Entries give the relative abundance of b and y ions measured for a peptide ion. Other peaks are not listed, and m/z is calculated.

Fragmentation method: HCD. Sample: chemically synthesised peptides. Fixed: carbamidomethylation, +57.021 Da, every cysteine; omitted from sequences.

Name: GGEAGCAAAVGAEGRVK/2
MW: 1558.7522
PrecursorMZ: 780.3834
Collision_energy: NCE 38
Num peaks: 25
115.050 17 b(2)
147.113 4 y(1)
244.093 35 b(3)
246.181 4 y(2)
315.130 18 b(4)
372.151 8 b(5)
402.282 3 y(3)
408.240 1 y(8)²⁺
459.304 38 y(4)
532.182 4 b(6)
594.811 2 y(12)²⁺
603.219 4 b(7)
623.322 2 y(13)²⁺
658.841 1 y(14)²⁺
659.383 12 y(6)
674.256 4 b(8)
716.405 100 y(7)
745.293 2 b(9)
815.473 60 y(8)
886.510 73 y(9)
957.548 72 y(10)
1028.585 57 y(11)
1188.615 22 y(12)
1245.637 35 y(13)
1316.674 8 y(14)

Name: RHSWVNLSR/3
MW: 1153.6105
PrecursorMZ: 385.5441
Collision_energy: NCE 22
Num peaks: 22
147.587 3 b(2)²⁺
175.119 4 y(1)
188.121 1 y(3)²⁺
191.103 4 b(3)²⁺
245.143 4 y(4)²⁺
262.151 15 y(2)
284.143 56 b(4)²⁺
294.167 12 b(2)
294.677 4 y(5)²⁺
333.677 14 b(5)²⁺
375.235 24 y(3)
381.199 21 b(3)
387.716 2 y(6)²⁺
390.699 17 b(6)²⁺
431.233 1 y(7)²⁺
447.241 3 b(7)²⁺
489.278 100 y(4)
567.279 41 b(4)
588.346 30 y(5)
666.347 7 b(5)
774.426 2 y(6)
780.390 3 b(6)

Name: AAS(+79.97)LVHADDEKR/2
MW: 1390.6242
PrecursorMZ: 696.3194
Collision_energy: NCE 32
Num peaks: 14
175.119 25 y(1)
303.214 22 y(2)
310.080 5 b(3)
432.257 19 y(3)
435.707 49 y(7)²⁺
485.241 12 y(8)²⁺
541.783 18 y(9)²⁺
547.283 15 y(4)
625.282 6 y(10)²⁺
662.310 20 y(5)
733.348 57 y(6)
870.406 100 y(7)
969.475 34 y(8)
1082.559 16 y(9)

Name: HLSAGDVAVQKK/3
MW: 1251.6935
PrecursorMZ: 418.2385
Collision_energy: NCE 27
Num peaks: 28
147.113 4 y(1)
251.150 26 b(2)
251.671 6 y(4)²⁺
275.208 11 y(2)
287.190 18 y(5)²⁺
291.138 3 b(6)²⁺
336.724 19 y(6)²⁺
338.182 3 b(3)
340.672 4 b(7)²⁺
376.190 2 b(8)²⁺
394.237 2 y(7)²⁺
403.266 14 y(3)
409.219 6 b(4)
422.748 3 y(8)²⁺
458.267 3 y(9)²⁺
466.241 13 b(5)
501.783 13 y(10)²⁺
502.335 36 y(4)
558.325 7 y(11)²⁺
573.372 67 y(5)
581.268 100 b(6)
672.440 6 y(6)
680.336 26 b(7)
751.373 10 b(8)
787.467 1 y(7)
844.489 3 y(8)
850.442 1 b(9)
915.526 1 y(9)

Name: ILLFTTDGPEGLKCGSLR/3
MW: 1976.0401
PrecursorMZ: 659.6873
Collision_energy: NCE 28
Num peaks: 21
175.119 3 y(1)
227.175 71 b(2)
340.259 18 b(3)
432.257 2 y(4)
445.747 2 y(8)²⁺
487.328 2 b(4)
558.795 4 y(10)²⁺
587.306 39 y(11)²⁺
592.287 6 y(5)
644.819 12 y(12)²⁺
695.343 31 y(13)²⁺
720.382 5 y(6)
745.867 76 y(14)²⁺
819.401 88 y(15)²⁺
833.466 1 y(7)
875.943 100 y(16)²⁺
890.488 5 y(8)
932.485 15 y(17)²⁺
1116.583 3 y(10)
1173.604 7 y(11)
1288.631 2 y(12)

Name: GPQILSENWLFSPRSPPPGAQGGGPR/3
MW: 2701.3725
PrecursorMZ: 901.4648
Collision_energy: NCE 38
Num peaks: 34
155.081 36 b(2)
175.119 12 y(1)
272.172 11 y(2)
283.140 83 b(3)
329.193 5 y(3)
386.215 6 y(4)
396.224 31 b(4)
398.707 3 y(9)²⁺
443.236 10 y(5)
447.233 9 y(10)²⁺
495.759 8 y(11)²⁺
509.308 4 b(5)
571.295 5 y(6)
617.326 3 y(13)²⁺
642.332 3 y(7)
665.852 26 y(14)²⁺
699.353 7 y(8)
709.368 20 y(15)²⁺
782.903 19 y(16)²⁺
796.406 21 y(9)
839.426 19 b(8)
893.459 27 y(10)
932.484 17 y(18)²⁺
989.506 28 y(19)²⁺
990.512 100 y(11)
1054.027 16 y(20)²⁺
1077.544 29 y(12)
1097.543 65 y(21)²⁺
1130.579 2 b(21)²⁺
1154.085 62 y(22)²⁺
1187.601 2 b(23)²⁺
1210.627 21 y(23)²⁺
1216.111 2 b(24)²⁺
1274.656 7 y(24)²⁺

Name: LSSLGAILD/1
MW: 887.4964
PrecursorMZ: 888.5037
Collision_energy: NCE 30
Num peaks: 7
201.123 16 b(2)
247.129 26 y(2)
288.155 16 b(3)
458.261 11 b(5)
529.298 100 b(6)
601.356 6 y(6)
642.382 40 b(7)

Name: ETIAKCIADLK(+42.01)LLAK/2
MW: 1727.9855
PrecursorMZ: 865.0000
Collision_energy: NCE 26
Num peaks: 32
147.113 10 y(1)
218.150 26 y(2)
231.098 9 b(2)
331.234 20 y(3)
344.182 24 b(3)
415.219 27 b(4)
444.318 16 y(4)
543.314 9 b(5)
614.424 11 y(5)
643.345 31 b(11)²⁺
657.894 34 y(11)²⁺
693.413 43 y(12)²⁺
699.887 20 b(12)²⁺
703.344 18 b(6)
727.508 26 y(6)
749.955 28 y(13)²⁺
756.429 4 b(13)²⁺
791.947 4 b(14)²⁺
800.479 21 y(14)²⁺
816.428 17 b(7)
842.535 25 y(7)
887.466 8 b(8)
913.572 43 y(8)
1002.492 17 b(9)
1026.656 31 y(9)
1115.577 9 b(10)
1186.686 100 y(10)
1285.682 10 b(11)
1314.781 27 y(11)
1385.818 20 y(12)
1398.766 12 b(12)
1511.850 10 b(13)